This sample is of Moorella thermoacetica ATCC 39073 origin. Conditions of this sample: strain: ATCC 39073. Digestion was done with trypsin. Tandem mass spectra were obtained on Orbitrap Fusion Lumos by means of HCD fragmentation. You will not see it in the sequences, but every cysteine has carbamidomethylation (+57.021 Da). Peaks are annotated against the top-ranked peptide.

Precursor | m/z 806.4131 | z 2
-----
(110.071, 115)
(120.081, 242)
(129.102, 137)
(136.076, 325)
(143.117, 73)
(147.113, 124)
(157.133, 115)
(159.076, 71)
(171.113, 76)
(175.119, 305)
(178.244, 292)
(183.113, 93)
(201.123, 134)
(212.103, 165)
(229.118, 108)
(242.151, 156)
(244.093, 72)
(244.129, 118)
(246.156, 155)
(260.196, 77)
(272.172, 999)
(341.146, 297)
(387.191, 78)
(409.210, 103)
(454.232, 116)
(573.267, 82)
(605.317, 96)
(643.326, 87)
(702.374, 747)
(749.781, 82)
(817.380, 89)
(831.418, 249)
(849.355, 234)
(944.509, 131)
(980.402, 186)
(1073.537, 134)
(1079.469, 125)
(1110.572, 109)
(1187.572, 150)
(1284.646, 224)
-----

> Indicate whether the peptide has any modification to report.
No, nothing to report.

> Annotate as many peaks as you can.
175.119 is y1, 605.317 is y4, 702.374 is y5, 831.418 is y6, 944.509 is y7, 1073.537 is y8, 1187.572 is y9, 1284.646 is y10, 229.118 is b2, 201.123 is a2, 341.146 is int PNE, 454.232 is int PNEI, 120.081 is Imm-F

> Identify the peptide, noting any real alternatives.
LDVPNEIEPPFWR (0.99)